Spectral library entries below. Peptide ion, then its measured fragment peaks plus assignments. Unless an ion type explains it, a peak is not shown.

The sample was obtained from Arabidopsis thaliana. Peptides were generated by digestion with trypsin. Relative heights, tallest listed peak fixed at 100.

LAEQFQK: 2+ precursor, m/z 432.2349
84.04 3 immonium E-H2O; 84.08 7 immonium K-NH3;
86.10 100 immonium L/I; 101.07 3 immonium Q;
102.06 4 immonium E; 120.08 5 immonium F;
129.10 11 y1-H2O; 130.09 4 y1-NH3;
147.11 7 y1; 157.13 32 a2;
185.13 17 b2; 201.09 2 int. AE;
240.10 2 int. EQ-H2O; 257.16 3 y2-H2O;
258.11 3 int. EQ; 258.14 5 y2-NH3;
275.17 6 y2; 276.13 4 int. QF;
314.17 1 b3; 329.15 3 int. AEQ;
387.16 3 int. EQF-H2O; 404.19 1 int. QFQ;
405.17 1 int. EQF; 422.24 7 y3;
476.21 1 int. AEQF; 533.27 2 y4-NH3;
550.30 4 y4; 661.33 3 y5-H2O;
662.31 1 y5-NH3; 679.34 10 y5;
750.38 11 y6
Assignment confidence: 99%

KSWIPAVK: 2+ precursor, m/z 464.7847
70.07 12 immonium P; 72.08 17 immonium V;
84.08 100 immonium K-NH3; 86.10 22 immonium L/I;
101.11 8 a1; 129.10 82 y1-H2O;
130.09 15 y1-NH3; 147.11 26 y1;
198.12 5 b2-H2O; 199.11 4 b2-NH3;
216.13 6 b2; 228.17 3 y2-H2O;
246.18 11 y2; 268.17 11 int. PAV;
306.68 2 b5²⁺; 317.22 2 y3;
387.20 3 int. SWI; 414.27 53 y4;
455.78 6 precursor-H2O²⁺; 456.27 8 precursor-NH3²⁺;
487.30 3 a4; 515.30 6 b4;
527.35 6 y5; 683.39 6 b6;
713.44 8 y6; 782.46 3 b7;
800.46 14 y7
Assignment confidence: 99%

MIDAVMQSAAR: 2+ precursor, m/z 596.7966
84.04 11 immonium Q-NH3; 86.10 68 immonium L/I;
88.04 6 immonium D; 101.07 8 immonium Q;
104.05 36 immonium M; 158.09 11 y1-NH3;
175.12 18 y1; 217.14 100 a2;
245.13 17 b2; 286.14 12 int. DAV;
300.16 6 int. IDA; 360.16 23 b3;
404.22 7 y4; 431.20 17 b4;
532.28 16 y5; 663.32 58 y6;
762.40 24 y7; 833.44 18 y8;
948.46 79 y9
Assignment confidence: 99%